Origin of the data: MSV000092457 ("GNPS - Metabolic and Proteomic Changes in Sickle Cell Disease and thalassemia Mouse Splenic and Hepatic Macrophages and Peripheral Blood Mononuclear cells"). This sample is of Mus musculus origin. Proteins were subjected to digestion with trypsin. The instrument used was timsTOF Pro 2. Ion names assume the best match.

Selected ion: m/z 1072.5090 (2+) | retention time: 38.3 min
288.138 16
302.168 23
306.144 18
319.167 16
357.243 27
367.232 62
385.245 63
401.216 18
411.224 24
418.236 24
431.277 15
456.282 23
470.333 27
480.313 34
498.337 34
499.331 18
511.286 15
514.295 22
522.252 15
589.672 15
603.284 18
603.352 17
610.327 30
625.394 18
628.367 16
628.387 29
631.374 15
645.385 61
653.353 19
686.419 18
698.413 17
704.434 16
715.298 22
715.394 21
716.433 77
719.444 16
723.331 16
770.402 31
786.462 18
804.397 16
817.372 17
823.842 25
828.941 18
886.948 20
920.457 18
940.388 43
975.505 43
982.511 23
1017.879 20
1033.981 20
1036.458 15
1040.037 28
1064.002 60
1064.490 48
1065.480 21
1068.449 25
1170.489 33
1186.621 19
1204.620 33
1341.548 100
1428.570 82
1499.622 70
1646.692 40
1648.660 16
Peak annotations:
306.144,internal-FAS
319.167,y3
367.232,b4-H2O
385.245,b4
401.216,y4-NH3
418.236,y4
470.333,a5
480.313,b5-H2O
498.337,b5
645.385,b6
698.413,b7-H2O
716.433,b7
723.331,y6
823.842,y16++
940.388,y8
975.505,b10
1064.002,precursor-NH3++
1068.449,y10
1186.621,b13-H2O
1204.620,b13
1341.548,y13
1428.570,y14
1499.622,y15
1646.692,y16
Top hit: GLTLLFASGDTGAGC[Carbamidomethyl]W[Dioxidation]SVSGR
Match confidence: very likely
Other possibilities: -
Modifications: carbamidomethylation on C15 and dioxidation on W16; Formula: C91H142N26O32S; Monoisotopic mass: 2143.0004 Da; Precursor mass error: +1.4 ppm; Stretches of unproven order: G1-L4, G9-D10, G12-A13, G14-C15, W16-S17, S19-R21